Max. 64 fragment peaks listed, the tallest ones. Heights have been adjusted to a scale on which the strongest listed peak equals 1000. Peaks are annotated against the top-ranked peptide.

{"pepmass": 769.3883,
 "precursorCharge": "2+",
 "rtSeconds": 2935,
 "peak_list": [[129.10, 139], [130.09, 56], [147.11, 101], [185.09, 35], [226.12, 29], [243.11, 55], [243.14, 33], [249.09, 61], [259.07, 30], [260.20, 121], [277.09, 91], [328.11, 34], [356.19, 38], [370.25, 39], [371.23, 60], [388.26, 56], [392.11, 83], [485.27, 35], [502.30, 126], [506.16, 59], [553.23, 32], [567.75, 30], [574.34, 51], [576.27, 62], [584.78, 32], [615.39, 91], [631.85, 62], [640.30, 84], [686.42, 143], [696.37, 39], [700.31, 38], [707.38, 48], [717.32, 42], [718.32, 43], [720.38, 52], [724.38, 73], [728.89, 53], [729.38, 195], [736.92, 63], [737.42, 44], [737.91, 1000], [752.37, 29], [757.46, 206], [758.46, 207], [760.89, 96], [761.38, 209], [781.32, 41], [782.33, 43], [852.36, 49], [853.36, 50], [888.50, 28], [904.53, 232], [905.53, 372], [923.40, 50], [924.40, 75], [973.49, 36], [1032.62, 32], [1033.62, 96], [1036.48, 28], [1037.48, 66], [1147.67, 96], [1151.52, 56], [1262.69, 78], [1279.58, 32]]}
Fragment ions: {"904.53": "y8", "757.46": "y7", "686.42": "y6", "129.10": "y1-H2O", "502.30": "y4", "260.20": "y2", "147.11": "y1", "277.09": "b2", "615.39": "y5", "392.11": "b3", "249.09": "a2", "371.23": "y3-NH3", "506.16": "b4", "388.26": "y3", "130.09": "y1-NH3", "853.36": "b7 iso1", "923.40": "b8", "852.36": "b7", "717.32": "b6-CH4SO", "781.32": "b6", "370.25": "y3-H2O", "356.19": "internal LNQ", "485.27": "y4-NH3", "328.11": "b3-CH4SO", "1032.62": "y9", "259.07": "b2-H2O", "1036.48": "b9"}
Putative IDs: {"M[+15.9949]EDNKFAALNQLK": "99%"}
Chemical formula: C66H108N18O22S | Monoisotopic mass: 1536.7606 Da | Share of listed intensity explained: 36% | Backbone bonds with an ion: 11 of 12 | Measured neutral mass: 1536.762 Da

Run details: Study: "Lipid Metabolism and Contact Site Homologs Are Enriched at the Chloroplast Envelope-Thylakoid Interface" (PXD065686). Derived from Lathyrus oleraceus. Sample details: material: chloroplast membrane fraction; extract: sucrose gradient membrane fraction, in-gel tryptic digest. Protein cleavage by trypsin. Measured on Orbitrap Eclipse.